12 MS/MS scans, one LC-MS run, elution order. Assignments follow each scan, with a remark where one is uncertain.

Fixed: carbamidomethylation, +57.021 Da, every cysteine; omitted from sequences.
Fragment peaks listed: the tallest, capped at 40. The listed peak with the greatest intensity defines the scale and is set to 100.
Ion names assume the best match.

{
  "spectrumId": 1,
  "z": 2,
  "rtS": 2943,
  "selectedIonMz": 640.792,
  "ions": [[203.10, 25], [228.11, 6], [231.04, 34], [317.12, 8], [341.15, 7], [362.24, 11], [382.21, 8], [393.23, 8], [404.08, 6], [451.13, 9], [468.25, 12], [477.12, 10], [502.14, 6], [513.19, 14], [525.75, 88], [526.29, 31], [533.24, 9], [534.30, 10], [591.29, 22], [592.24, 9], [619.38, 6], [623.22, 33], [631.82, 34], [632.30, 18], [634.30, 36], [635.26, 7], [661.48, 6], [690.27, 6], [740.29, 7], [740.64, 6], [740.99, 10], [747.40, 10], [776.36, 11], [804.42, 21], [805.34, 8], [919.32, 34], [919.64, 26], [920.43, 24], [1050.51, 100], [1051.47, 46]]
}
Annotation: a2+ 203.10; b2+ 231.04; b3+ 362.24; y3+ 404.08; b4+ 477.12; y9++ 525.75; y4+ 533.24; b5+ 534.30; y10++ 591.29; a6+ 619.38; parent-H2O++ 631.82; y5+ 634.30; y5+ iso1 635.26; y6+ 747.40; y7+ 804.42; y7+ iso1 805.34; y8+ 919.32; y9+ 1050.51; y9+ iso1 1051.47
Top candidate: VMMN(+0.98)GITEEQK
Estimated confidence: 99%
Chemical formula: C52H89N13O20S2; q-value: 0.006; Taxon: Prymnesium parvum; Neutral mass: 1279.569 Da

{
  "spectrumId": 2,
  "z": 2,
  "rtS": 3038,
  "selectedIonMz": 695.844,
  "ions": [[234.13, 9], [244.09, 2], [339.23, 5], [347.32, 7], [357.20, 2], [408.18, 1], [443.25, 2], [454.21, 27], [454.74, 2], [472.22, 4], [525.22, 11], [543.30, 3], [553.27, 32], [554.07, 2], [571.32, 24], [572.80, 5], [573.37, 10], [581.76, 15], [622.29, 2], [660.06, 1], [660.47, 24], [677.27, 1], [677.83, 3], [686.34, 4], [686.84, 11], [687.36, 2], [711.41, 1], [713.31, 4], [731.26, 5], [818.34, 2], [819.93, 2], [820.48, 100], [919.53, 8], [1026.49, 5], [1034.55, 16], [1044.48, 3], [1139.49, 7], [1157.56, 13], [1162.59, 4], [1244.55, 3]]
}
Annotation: y2+ 234.13; b3-H2O+ 339.23; y3+ 347.32; b3+ 357.20; b4-H2O+ 454.21; b4+ 472.22; a5+ 543.30; b5-H2O+ 553.27; b5-H2O+ iso1 554.07; b5+ 571.32; y10-H2O++ 572.80; y5+ 573.37; y10++ 581.76; y11-H2O++ 622.29; y6+ 660.47; parent-H2O++ 686.84; b6-H2O+ 713.31; b6+ 731.26; b7+ 818.34; y7+ 820.48; y8+ 919.53; b9-H2O+ 1026.49; y9+ 1034.55; b9+ 1044.48; b10-H2O+ 1139.49; b10+ 1157.56; y10+ 1162.59; b11+ 1244.55
Top candidate: EVQDVCSP(+15.99)IISK
Estimated confidence: 75%
Close rivals: another sequence or form, 25%
Neutral mass: 1389.673 Da

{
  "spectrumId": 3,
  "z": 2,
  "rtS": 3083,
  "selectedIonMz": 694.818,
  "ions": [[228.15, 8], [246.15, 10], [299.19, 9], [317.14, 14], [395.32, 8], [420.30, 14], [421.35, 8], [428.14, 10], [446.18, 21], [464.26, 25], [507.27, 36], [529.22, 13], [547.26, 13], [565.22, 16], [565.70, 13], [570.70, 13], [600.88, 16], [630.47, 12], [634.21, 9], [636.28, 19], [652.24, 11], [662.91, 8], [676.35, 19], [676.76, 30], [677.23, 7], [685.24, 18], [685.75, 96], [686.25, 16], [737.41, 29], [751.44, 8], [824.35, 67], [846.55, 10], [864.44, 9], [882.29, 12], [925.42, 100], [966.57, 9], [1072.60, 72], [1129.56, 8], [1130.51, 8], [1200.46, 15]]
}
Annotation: b3-H2O+ 228.15; b3+ 246.15; b4-H2O+ 299.19; b4+ 317.14; y3+ 420.30; b5-H2O+ 446.18; b5+ 464.26; y4+ 507.27; b6-H2O+ 547.26; b6+ 565.22; y11++ 600.88; b7-H2O+ 634.21; y5+ 636.28; b7+ 652.24; parent-H2O++ 685.75; y6+ 737.41; y7+ 824.35; b9-H2O+ 864.44; b9+ 882.29; y8+ 925.42; y9+ 1072.60; b11+ 1129.56; y11+ 1200.46
Top candidate: STGAFTSTESCLK
Estimated confidence: 99%
Chemical formula: C57H93N15O23S; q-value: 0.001; Neutral mass: 1387.621 Da

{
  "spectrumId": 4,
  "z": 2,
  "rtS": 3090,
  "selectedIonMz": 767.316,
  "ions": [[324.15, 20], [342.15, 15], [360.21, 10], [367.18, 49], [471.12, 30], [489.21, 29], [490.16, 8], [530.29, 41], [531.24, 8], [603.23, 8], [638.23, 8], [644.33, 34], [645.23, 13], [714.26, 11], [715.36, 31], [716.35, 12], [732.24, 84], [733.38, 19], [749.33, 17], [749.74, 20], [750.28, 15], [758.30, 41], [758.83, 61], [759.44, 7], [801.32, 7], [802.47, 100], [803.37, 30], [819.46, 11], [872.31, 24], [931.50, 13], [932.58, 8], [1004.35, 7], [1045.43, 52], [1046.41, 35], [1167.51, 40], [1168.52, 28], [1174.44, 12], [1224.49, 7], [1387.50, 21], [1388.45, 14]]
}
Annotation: b3-H2O+ 342.15; b3+ 360.21; y3+ 367.18; b4-H2O+ 471.12; b4+ 489.21; b4+ iso1 490.16; y4+ 530.29; y4+ iso1 531.24; b5+ 603.23; y11++ 638.23; y5+ 644.33; y5+ iso1 645.23; b6-H2O+ 714.26; y6+ 715.36; y6+ iso1 716.35; b6+ 732.24; b6+ iso1 733.38; parent-H2O++ 758.30; b7-H2O+ 801.32; y7+ 802.47; y7+ iso1 803.37; b7+ 819.46; b8-H2O+ 872.31; y8+ 931.50; y8+ iso1 932.58; b9+ 1004.35; y9+ 1045.43; y9+ iso1 1046.41; b10+ 1167.51; b10+ iso1 1168.52; y10+ 1174.44; b11+ 1224.49; b12+ 1387.50; b12+ iso1 1388.45
Top candidate: (+27.99)-ETTENESANYGYK
Estimated confidence: 90%
Chemical formula: C64H92N16O28; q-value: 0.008; Taxon: Prymnesium parvum; Neutral mass: 1532.617 Da

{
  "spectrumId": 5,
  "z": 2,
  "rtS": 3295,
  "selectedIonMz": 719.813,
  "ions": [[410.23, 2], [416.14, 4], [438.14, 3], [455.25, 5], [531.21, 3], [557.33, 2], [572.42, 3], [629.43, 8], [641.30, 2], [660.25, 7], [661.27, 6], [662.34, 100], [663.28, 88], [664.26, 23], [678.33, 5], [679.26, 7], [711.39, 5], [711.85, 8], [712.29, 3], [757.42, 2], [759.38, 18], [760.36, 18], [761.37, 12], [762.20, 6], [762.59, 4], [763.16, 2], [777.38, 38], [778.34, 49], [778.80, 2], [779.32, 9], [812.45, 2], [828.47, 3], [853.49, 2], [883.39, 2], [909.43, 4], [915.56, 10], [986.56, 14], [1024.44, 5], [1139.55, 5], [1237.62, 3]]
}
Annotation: b5+ 416.14; b6+ 531.21; b7-H2O+ 660.25; y5+ 662.34; b7+ 678.33; b8-H2O+ 759.38; y6+ 761.37; y6+ iso1 762.20; b8+ 777.38
Top candidate: SAAADDFVPDM(+15.99)QR
Estimated confidence: 80%
Close rivals: SAAADDFVP(+15.99)DMQR, 10%
Localization is not certain.
Taxon: Prymnesium parvum; Neutral mass: 1437.611 Da

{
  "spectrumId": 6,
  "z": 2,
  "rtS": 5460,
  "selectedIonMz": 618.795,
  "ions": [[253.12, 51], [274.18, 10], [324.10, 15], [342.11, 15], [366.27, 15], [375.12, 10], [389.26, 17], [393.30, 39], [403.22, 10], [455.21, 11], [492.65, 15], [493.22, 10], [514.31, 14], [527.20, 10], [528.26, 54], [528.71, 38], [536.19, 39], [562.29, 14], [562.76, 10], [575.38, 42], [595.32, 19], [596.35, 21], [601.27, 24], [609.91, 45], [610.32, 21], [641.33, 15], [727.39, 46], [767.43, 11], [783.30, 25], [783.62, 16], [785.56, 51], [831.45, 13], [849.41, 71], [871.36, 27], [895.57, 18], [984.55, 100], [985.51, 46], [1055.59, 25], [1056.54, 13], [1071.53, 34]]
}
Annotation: y2+ 253.12; y3+ 366.27; b10++ 528.26; parent-H2O++ 609.91; y6+ 727.39; b8+ 871.36; b9+ 984.55; b9+ iso1 985.51; b10+ 1055.59; b10+ iso1 1056.54
Top candidate: DVASHDFVIAY
Estimated confidence: 65%
Close rivals: another sequence or form, 35%
Neutral mass: 1235.575 Da

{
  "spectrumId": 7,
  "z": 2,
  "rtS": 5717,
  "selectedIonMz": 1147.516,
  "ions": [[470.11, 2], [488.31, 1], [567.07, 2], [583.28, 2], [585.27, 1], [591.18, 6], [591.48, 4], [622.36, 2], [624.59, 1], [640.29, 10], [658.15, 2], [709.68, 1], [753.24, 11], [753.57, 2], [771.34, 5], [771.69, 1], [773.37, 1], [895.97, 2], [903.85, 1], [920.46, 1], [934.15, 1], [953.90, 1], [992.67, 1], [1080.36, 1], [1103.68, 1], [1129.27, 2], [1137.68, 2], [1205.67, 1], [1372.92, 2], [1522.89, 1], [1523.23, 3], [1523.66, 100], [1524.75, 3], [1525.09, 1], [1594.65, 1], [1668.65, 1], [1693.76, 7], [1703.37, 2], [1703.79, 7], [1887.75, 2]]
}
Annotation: y5+ 591.18; b7-H2O+ 640.29; b8-H2O+ 753.24; b8+ 771.34; y13+ 1523.66; y13+ iso1 1524.75; y15+ 1693.76; b16+ 1703.79; b18+ 1887.75
Top candidate: SVADDLGIPCEGECSLPSYPK
Estimated confidence: 90%
Chemical formula: C97H152N24O36S2; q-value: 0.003; Taxon: Prymnesium parvum; Neutral mass: 2293.017 Da

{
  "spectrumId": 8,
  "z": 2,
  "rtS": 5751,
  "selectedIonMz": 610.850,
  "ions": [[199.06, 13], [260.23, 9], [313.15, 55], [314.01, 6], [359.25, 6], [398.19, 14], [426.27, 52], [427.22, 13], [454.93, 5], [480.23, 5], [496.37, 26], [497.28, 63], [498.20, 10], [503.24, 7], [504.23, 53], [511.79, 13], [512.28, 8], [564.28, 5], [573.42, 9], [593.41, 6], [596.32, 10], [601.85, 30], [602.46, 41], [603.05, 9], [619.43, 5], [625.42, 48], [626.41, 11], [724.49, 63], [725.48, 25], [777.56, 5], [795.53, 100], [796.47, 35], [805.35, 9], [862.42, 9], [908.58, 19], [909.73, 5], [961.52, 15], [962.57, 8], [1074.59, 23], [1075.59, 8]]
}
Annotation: b2+ 199.06; y2+ 260.23; b3+ 313.15; y3+ 359.25; a4+ or y7++ 398.19; b4+ 426.27; b4+ iso1 427.22; y8++ 454.93; b5-NH3+ 480.23; y4+ 496.37; b5+ 497.28; b5+ iso1 498.20; y9++ 511.79; b6+ 596.32; parent-H2O++ 601.85; y5+ 625.42; y5+ iso1 626.41; y6+ 724.49; y7-H2O+ 777.56; y7+ 795.53; y7+ iso1 796.47; b8+ 862.42; y8+ 908.58; y8+ iso1 909.73; b9+ 961.52; b9+ iso1 962.57; b10+ 1074.59; b10+ iso1 1075.59
Top candidate: (+27.99)-GINLAVEHVLK
Estimated confidence: 85%
Close rivals: another sequence or form, 15%
Chemical formula: C55H93N15O16; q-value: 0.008; Taxon: Prymnesium parvum; Neutral mass: 1219.685 Da

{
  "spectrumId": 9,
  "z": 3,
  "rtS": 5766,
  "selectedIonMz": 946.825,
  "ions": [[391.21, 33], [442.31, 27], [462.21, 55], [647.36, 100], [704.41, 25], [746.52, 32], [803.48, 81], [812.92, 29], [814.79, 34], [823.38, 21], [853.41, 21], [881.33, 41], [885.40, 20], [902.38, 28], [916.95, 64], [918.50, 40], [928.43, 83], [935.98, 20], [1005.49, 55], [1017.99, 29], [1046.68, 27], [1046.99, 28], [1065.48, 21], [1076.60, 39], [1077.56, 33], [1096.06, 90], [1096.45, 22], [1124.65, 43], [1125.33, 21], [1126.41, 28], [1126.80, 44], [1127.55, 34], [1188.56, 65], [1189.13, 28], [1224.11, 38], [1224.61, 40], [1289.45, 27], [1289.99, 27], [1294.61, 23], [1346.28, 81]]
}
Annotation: y3+ 391.21; y4+ 462.21; y6+ 647.36; y7+ 746.52; y8+ 803.48; b8+ 823.38; b18++ 881.33; b19++ 916.95; y9+ 918.50; y10+ 1005.49; b21++ 1017.99; b22++ 1046.99; y11+ 1076.60; y11+ iso1 1077.56; b23++ 1096.06; b24++ 1124.65; b11+ 1126.80; b25++ 1188.56; b26++ 1224.61; b27++ 1289.99; b28++ 1346.28
Top candidate: IGITLTSHSSEPPAVTAVASDGVGQAMLK with an M+1 precursor
Estimated confidence: 99%
Chemical formula: C122H205N33O42S; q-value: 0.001; Taxon: Prymnesium parvum; Neutral mass: 2837.453 Da (M+1 peak)

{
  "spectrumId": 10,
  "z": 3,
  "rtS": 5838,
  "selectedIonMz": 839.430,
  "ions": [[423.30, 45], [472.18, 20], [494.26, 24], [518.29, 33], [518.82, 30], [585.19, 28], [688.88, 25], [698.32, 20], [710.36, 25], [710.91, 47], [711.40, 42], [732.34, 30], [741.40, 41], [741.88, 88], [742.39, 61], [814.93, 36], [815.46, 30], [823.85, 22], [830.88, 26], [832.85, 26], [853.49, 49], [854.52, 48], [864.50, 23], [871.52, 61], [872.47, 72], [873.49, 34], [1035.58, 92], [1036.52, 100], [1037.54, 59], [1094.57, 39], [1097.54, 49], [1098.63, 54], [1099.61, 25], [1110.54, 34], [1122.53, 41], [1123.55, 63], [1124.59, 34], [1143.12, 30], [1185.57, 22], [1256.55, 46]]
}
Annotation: y5+ 518.29; b13-H2O++ 688.88; b13++ 698.32; y14++ 710.36; b14-H2O++ 732.34; b14++ 741.88; y16++ 832.85; b8+ 853.49; y10+ 1035.58; b10+ 1097.54; y11+ 1122.53; b23++ 1185.57
Top candidate: AYPAHTVLPFPSLSPTMTSGNISK
Estimated confidence: 90%
Chemical formula: C114H178N28O34S; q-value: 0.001; Taxon: Prymnesium parvum; Neutral mass: 2515.268 Da

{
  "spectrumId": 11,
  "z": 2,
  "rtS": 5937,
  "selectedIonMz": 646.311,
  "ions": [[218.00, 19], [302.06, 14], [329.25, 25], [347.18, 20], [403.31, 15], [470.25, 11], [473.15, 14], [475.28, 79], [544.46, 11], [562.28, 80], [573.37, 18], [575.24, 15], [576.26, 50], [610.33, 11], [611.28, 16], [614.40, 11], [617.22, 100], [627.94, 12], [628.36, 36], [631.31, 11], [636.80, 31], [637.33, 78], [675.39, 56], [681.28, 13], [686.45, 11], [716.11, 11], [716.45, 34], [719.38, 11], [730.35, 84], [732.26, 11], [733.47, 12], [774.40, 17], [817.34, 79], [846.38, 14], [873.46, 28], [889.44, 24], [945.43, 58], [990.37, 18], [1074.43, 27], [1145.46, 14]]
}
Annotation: y2+ 218.00; b2+ 302.06; y3-H2O+ or y7-H2O++ 329.25; y3+ 347.18; b3+ 403.31; y5+ 475.28; y6+ 562.28; b5+ 617.22; parent-H2O++ 637.33; y7+ 675.39; b6+ 730.35; y8+ 774.40; b7+ 817.34; a8+ 846.38; y9+ 889.44; b9+ 945.43; y10+ 990.37; b10+ 1074.43; b11+ 1145.46
Top candidate: (+27.99)-CITDVLSGAEAK
Estimated confidence: 90%
Chemical formula: C53H90N14O21S; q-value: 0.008; Taxon: Prymnesium parvum; Neutral mass: 1290.607 Da

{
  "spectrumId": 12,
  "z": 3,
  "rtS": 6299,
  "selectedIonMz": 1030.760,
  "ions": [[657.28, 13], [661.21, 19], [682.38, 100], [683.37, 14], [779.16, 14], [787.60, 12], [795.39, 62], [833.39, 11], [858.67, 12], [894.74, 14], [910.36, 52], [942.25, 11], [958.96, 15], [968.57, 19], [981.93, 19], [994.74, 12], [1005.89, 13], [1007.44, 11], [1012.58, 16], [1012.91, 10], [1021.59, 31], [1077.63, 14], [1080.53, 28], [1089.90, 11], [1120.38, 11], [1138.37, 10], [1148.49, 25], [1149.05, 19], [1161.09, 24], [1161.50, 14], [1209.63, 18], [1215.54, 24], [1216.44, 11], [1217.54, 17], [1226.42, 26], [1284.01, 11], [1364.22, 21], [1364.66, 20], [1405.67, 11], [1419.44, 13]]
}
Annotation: b5+ 661.21; y5+ 682.38; y5+ iso1 683.37; y6+ 795.39; y7+ 910.36; b17++ 1005.89; y9+ 1080.53; b20++ 1148.49; y10+ 1209.63; y21++ 1215.54; y22++ 1284.01; y23++ 1364.22
Top candidate: SFECDGDTYVLDKAEEEGIDLPYSCR + a sodium ion in place of a proton (+21.982 Da) (site open)
Estimated confidence: 40%
Close rivals: another sequence or form, 60%
Neutral mass: 3089.258 Da

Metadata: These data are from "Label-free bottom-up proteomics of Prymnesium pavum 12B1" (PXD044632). Taxon: Prymnesium parvum. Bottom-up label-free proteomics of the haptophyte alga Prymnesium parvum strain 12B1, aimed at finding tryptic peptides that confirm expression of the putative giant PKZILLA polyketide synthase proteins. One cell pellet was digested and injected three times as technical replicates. Sample conditions: strain: 12B1; material: lyophilized cell pellet; extract: tryptic peptides (urea/SDS lysate). Cleaved with trypsin. MS/MS on Orbitrap Fusion, fragmentation by CID. Fragment tolerance: 0.5 m/z.